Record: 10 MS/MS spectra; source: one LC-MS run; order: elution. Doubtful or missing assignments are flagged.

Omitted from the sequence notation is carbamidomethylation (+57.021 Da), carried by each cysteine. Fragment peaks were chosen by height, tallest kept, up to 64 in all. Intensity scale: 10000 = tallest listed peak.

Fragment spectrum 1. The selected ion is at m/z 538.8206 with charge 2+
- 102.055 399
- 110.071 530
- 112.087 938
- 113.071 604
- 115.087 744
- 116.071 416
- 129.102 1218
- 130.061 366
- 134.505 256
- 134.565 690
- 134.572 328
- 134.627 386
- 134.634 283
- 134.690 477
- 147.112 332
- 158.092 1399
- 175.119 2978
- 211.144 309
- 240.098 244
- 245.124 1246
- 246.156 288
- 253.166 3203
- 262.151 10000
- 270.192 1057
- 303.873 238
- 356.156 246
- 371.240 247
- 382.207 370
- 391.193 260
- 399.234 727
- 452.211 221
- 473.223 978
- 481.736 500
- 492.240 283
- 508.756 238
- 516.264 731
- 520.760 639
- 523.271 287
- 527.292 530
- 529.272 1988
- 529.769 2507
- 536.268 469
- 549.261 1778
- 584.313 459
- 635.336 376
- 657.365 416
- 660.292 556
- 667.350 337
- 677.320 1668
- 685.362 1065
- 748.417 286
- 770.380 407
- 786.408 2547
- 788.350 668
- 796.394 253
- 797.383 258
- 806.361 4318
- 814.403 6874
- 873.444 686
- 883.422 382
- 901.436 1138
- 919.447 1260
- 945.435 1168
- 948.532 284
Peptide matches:
  KSLLVHHSR 99%
Precursor mass error: +1.5 ppm
Explained intensity: 27%
Peak assignments: y1 175.12; y2 262.15; y4 536.27; y5 635.34; y6 748.42; y8 948.53; y1-NH3 158.09; y2-NH3 245.12; Imm-H 110.07; Imm-R-NH3 112.09
Probable second peptide in the scan: LREQGTESR, charge 2, m/z 538.28; its peaks: b2 270.19; y3 391.19; b3 399.23; y4 492.24; b4 527.29; y5 549.26; b5 584.31; y6 677.32; b6 685.36; y7 806.36; b7 814.40; b8 901.44

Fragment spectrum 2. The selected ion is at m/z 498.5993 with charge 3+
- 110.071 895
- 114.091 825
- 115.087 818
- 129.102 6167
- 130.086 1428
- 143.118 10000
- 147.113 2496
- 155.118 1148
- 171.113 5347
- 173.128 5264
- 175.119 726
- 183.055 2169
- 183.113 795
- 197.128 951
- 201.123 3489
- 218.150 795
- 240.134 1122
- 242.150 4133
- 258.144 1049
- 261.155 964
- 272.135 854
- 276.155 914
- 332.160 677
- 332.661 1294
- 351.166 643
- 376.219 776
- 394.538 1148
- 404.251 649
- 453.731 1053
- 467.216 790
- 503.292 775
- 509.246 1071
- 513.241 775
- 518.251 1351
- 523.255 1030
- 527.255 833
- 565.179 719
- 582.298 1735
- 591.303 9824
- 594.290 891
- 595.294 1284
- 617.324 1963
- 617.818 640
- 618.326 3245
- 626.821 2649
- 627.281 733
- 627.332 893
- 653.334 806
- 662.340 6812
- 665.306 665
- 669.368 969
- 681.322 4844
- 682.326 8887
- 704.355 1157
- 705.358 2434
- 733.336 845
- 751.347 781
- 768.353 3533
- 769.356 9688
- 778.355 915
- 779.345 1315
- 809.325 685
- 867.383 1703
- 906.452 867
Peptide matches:
  GLAAPGSRDHQKEK 99%
Precursor mass error: +1.0 ppm
Explained intensity: 44%
Peak assignments: y1 147.11; y2 276.16; y3 404.25; y5 669.37; y10²⁺ 591.30; y11²⁺ 626.82; y12²⁺ 662.34; b2 171.11; b3 242.15; y1-H2O 129.10; y1-NH3 130.09; y2-H2O 258.14; y10-H2O²⁺ 582.30; y11-H2O²⁺ 617.82; y12-H2O²⁺ 653.33; a2 143.12; internal AAP 240.13; internal DHQK 509.25; internal PGSRD 513.24; Imm-H 110.07

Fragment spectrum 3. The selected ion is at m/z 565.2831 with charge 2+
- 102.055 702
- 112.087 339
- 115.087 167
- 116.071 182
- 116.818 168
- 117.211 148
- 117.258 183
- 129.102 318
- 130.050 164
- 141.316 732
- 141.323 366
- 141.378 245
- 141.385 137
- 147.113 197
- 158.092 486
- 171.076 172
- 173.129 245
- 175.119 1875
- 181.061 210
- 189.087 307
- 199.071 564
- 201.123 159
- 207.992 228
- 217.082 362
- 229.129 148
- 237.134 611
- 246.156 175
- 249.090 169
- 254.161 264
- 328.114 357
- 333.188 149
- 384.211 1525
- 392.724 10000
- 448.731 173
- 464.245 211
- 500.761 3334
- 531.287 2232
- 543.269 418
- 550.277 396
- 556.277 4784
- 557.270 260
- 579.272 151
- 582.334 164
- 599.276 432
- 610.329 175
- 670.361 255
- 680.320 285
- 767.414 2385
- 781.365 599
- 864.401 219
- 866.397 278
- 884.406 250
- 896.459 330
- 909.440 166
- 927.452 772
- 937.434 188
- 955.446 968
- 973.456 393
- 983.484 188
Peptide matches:
  ESEPRPTSAR 99%
Precursor mass error: -0.6 ppm
Explained intensity: 81%
Peak assignments: y1 175.12; y2 246.16; y3 333.19; y5 531.29; y7²⁺ 392.72; y9²⁺ 500.76; b2 217.08; b5 599.28; b8 884.41; b9 955.45; y1-NH3 158.09; y2-NH3 229.13; y6-NH3 670.36; y7-NH3 767.41; y7-NH3²⁺ 384.21; y8-NH3 896.46; y8-NH3²⁺ 448.73; y9-NH3 983.48; b2-H2O 199.07; b3-H2O 328.11; b8-H2O 866.40; b9-H2O 937.43; a1 102.06; a2 189.09; a9 927.45; precursor-H2O²⁺ 556.28; internal PR 254.16; internal PRPTSA 610.33; Imm-R-NH3 112.09

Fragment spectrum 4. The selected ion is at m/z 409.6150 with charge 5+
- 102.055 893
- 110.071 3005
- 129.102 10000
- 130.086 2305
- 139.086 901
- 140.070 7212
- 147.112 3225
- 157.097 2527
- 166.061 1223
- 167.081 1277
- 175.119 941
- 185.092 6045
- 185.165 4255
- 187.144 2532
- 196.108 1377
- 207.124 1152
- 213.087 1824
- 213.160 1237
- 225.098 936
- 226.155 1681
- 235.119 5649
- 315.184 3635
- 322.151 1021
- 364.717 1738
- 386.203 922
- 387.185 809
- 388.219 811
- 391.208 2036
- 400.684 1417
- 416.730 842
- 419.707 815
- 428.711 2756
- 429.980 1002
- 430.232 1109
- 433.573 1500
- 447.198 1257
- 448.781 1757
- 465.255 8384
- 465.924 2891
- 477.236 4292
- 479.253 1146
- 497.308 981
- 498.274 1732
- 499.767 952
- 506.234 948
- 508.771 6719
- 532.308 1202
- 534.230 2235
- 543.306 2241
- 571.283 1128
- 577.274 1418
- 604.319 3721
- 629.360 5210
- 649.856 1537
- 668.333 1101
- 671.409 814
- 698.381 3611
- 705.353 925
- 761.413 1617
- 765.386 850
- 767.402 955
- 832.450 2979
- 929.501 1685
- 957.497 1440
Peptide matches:
  ETPHSPPGGVKGGDVPKQEK 90%
Precursor mass error: +0.0 ppm
Explained intensity: 36%
Peak assignments: y1 147.11; y4 532.31; y5 629.36; y5²⁺ 315.18; y6²⁺ 364.72; y9 957.50; y9²⁺ 479.25; y13²⁺ 649.86; y13³⁺ 433.57; y14²⁺ 698.38; y14³⁺ 465.92; y15³⁺ 498.27; y1-H2O 129.10; y1-NH3 130.09; y3-H2O 386.20; y3-NH3 387.19; b2-H2O 213.09; b4-H2O 447.20; b5-H2O 534.23; a1 102.06; internal PHS 322.15; Imm-H 110.07

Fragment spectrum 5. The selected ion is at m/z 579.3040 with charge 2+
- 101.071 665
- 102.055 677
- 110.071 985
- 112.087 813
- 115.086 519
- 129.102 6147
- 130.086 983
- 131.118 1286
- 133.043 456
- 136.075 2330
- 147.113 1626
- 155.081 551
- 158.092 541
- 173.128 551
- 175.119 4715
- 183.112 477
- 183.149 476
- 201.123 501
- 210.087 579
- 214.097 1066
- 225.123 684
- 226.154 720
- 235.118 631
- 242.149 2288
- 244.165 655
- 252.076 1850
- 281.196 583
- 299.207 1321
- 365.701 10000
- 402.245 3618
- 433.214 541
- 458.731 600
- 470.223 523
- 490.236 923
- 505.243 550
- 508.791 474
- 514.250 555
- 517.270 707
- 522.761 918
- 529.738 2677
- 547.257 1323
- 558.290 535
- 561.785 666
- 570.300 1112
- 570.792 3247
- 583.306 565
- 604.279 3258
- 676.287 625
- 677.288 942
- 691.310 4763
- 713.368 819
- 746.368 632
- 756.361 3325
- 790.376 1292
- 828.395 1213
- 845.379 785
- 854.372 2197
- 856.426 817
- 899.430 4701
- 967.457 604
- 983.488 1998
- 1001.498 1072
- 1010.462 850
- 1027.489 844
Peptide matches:
  IQADGRDLNR 99%
Precursor mass error: -1.2 ppm
Explained intensity: 46%
Peak assignments: y1 175.12; y3 402.25; y4 517.27; y6²⁺ 365.70; y8²⁺ 458.73; y9²⁺ 522.76; b2 242.15; b7 756.36; b9 983.49; y1-NH3 158.09; y6-NH3 713.37; y7-NH3 828.40; y8-NH3 899.43; y9-NH3 1027.49; y9-NH3²⁺ 514.25; b2-NH3 225.12; precursor-H2O²⁺ 570.30; precursor-NH3²⁺ 570.79; Imm-Q 101.07; Imm-R-NH3 112.09

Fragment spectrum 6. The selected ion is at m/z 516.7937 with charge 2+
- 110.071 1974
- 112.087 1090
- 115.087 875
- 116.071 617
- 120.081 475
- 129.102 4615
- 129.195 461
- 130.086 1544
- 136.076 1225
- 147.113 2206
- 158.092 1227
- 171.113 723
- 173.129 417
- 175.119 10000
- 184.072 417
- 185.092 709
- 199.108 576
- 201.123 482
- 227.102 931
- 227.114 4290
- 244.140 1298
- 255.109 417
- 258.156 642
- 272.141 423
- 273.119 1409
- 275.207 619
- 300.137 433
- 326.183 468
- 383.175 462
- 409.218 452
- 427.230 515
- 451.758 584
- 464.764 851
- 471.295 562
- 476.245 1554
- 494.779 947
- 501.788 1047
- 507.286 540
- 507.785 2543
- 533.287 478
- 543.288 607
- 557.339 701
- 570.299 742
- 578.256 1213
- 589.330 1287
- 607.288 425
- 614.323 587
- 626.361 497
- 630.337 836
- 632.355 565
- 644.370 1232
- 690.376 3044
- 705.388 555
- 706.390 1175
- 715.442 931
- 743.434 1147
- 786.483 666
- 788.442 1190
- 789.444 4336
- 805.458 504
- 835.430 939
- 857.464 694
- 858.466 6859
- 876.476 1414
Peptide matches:
  SRVTISVDR 99%
Precursor mass error: +0.5 ppm
Explained intensity: 55%
Peak assignments: y1 175.12; y4 476.25; y5 589.33; y6 690.38; y7 789.44; b2 244.14; b5 557.34; b6 644.37; b7 743.43; b8 858.47; y1-NH3 158.09; y2-NH3 273.12; y8-NH3²⁺ 464.76; b2-NH3 227.11; b3-NH3 326.18; b4-NH3 427.23; b6-H2O 626.36; a7 715.44; precursor-H2O²⁺ 507.79; internal VT-CO 173.13; internal VT 201.12; Imm-R-NH3 112.09

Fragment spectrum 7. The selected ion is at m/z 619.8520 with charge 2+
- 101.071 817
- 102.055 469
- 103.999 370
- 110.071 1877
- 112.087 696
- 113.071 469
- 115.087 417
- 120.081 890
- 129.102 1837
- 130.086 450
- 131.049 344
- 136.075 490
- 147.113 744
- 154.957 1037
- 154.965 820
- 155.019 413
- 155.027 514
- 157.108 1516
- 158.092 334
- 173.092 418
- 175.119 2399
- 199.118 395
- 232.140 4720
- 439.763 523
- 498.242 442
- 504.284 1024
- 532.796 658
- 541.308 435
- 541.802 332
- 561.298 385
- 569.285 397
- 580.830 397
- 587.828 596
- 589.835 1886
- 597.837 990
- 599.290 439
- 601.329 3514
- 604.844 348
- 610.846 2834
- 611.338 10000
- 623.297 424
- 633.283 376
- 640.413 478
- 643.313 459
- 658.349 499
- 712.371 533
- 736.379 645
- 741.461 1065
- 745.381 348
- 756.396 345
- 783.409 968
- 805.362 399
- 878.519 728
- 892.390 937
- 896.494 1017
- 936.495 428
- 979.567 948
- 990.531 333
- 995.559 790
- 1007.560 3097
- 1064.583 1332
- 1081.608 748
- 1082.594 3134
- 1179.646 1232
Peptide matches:
  RSVLALTHEGR 99%
Precursor mass error: +0.3 ppm
Explained intensity: 62%
Peak assignments: y1 175.12; y2 232.14; y4 498.24; y5 599.29; y6 712.37; y7 783.41; y8 896.49; y9 995.56; y10 1082.59; y10²⁺ 541.80; b6 640.41; b7 741.46; b8 878.52; b8²⁺ 439.76; b9 1007.56; b9²⁺ 504.28; b10 1064.58; b10²⁺ 532.80; y1-H2O 157.11; y1-NH3 158.09; b9-NH3 990.53; a9 979.57; precursor-H2O²⁺ 610.85; precursor-NH3²⁺ 611.34; Imm-E 102.06; Imm-H 110.07; Imm-R-NH3 112.09

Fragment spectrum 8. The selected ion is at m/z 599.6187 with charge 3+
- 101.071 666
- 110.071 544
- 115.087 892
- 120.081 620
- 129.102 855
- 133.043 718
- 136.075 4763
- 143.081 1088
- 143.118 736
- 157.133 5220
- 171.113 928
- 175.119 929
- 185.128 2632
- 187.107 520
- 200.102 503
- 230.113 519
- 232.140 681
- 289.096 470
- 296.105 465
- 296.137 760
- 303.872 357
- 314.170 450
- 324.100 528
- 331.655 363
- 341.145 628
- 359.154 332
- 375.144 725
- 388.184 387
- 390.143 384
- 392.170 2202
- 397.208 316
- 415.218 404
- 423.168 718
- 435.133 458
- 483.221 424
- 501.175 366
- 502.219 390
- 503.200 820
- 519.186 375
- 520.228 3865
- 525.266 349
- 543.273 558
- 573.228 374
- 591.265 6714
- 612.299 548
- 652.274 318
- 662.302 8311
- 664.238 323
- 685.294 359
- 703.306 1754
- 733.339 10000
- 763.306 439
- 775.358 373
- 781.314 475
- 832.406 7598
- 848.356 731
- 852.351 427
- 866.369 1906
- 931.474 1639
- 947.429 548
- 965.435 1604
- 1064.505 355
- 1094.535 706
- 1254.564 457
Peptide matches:
  AIETQCYVVAAAQCGR 99%
Precursor mass error: -0.1 ppm
Explained intensity: 91%
Peak assignments: y1 175.12; y2 232.14; y3 392.17; y4 520.23; y5 591.27; y5²⁺ 296.14; y6 662.30; y6²⁺ 331.66; y7 733.34; y8 832.41; y9 931.47; y10 1094.54; y11 1254.56; b2 185.13; b3 314.17; b4 415.22; b5 543.27; b6 703.31; b7 866.37; b8 965.44; b9 1064.51; y3-NH3 375.14; y4-H2O 502.22; y4-NH3 503.20; b4-H2O 397.21; b5-H2O 525.27; b6-H2O 685.29; b7-H2O 848.36; b8-H2O 947.43; a2 157.13; internal AA-CO 115.09; internal AA 143.08; internal VA-CO 143.12; internal VA 171.11; internal AQ 200.10; internal TQ 230.11; internal QC 289.10; internal CY-CO 296.11; internal CY 324.10; internal ETQ-H2O 341.15; internal ETQ 359.15; internal TQC 390.14; internal CYV 423.17; internal ETQC 519.19; Imm-Q 101.07; Imm-C(cam) 133.04; Imm-Y 136.08

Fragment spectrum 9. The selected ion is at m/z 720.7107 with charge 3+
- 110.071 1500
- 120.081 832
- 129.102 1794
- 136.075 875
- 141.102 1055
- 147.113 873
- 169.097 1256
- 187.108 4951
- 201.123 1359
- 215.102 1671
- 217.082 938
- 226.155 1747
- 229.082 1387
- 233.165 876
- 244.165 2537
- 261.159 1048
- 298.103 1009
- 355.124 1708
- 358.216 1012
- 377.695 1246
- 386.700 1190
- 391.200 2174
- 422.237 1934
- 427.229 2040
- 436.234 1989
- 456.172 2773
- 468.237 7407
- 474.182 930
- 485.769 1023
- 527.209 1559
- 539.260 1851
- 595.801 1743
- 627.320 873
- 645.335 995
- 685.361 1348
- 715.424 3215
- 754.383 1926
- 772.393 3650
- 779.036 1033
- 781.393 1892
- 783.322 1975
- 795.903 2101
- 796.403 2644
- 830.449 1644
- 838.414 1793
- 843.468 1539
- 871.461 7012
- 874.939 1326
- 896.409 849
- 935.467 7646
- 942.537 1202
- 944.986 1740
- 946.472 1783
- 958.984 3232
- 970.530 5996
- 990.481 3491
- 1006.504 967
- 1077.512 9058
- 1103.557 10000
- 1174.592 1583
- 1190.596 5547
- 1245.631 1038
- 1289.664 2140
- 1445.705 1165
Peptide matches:
  TGRELQSVVLSCDFRPAPK 99%
Precursor mass error: -2.5 ppm
Explained intensity: 56%
Peak assignments: y1 147.11; y2 244.17; y6 715.42; y6²⁺ 358.22; y7 830.45; y8 990.48; y9 1077.51; y9²⁺ 539.26; y10 1190.60; y10²⁺ 595.80; y11 1289.66; y11²⁺ 645.34; b6 685.36; b7 772.39; b7²⁺ 386.70; b8 871.46; b8²⁺ 436.23; b9 970.53; b9²⁺ 485.77; b13 1445.71; b15²⁺ 874.94; b17²⁺ 958.98; y1-H2O 129.10; y2-H2O 226.16; b7-H2O 754.38; b7-H2O²⁺ 377.70; b8-H2O²⁺ 427.23; a8 843.47; a9 942.54; internal PA-CO 141.10; internal PA 169.10; internal SV 187.11; internal LS 201.12; Imm-F 120.08

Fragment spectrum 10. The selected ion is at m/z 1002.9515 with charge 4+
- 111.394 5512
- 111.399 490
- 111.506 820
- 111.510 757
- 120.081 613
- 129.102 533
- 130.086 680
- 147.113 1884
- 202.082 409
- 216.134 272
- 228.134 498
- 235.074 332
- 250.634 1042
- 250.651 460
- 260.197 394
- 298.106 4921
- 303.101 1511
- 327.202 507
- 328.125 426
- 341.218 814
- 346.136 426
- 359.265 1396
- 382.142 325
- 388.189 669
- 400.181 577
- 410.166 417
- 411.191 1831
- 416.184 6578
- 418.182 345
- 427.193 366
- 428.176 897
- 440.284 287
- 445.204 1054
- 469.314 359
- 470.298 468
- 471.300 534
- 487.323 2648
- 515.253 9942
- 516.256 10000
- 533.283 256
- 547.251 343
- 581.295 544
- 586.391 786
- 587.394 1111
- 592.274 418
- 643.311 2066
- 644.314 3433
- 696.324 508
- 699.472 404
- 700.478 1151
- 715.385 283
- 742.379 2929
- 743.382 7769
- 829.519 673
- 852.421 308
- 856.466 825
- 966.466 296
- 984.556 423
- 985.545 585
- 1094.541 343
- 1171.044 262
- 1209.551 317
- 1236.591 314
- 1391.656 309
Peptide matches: no confident match

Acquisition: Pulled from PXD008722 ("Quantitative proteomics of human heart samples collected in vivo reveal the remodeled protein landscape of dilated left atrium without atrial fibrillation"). The sample is from Homo sapiens. Recorded for this sample: material: right atrium biopsy; clinical group: mitral valve regurgitation; fraction: 3. Protein digestion was performed with trypsin. Setup: Q Exactive, HCD.